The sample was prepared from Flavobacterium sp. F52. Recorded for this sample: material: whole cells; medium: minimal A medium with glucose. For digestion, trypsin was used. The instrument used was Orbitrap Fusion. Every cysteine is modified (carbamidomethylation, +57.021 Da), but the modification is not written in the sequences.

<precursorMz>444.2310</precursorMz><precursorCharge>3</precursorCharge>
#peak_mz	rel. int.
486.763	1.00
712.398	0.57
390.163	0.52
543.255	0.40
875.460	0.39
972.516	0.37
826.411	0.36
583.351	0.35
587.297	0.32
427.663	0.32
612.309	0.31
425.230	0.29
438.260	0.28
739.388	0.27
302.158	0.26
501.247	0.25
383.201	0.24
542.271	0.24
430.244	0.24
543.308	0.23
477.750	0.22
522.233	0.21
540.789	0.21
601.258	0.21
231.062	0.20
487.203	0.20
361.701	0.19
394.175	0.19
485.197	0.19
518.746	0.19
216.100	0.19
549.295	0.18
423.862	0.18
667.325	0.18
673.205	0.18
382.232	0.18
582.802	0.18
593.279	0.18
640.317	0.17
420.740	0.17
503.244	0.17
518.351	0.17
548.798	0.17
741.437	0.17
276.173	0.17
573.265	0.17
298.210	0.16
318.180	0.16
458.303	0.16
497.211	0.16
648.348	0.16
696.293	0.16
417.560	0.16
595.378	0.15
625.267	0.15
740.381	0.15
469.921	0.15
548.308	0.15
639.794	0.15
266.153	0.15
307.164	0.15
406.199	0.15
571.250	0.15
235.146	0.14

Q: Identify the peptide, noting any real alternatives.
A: MNLPYEIHVSK - 0.99

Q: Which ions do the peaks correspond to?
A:
- internal PYE, 390.16
- internal YEI, 406.20
- y8-H2O^2, 477.75
- y8^2, 486.76
- internal YEIH, 543.26
- y9^2, 543.31
- y5, 583.35
- y6, 712.40
- y7, 875.46
- y8, 972.52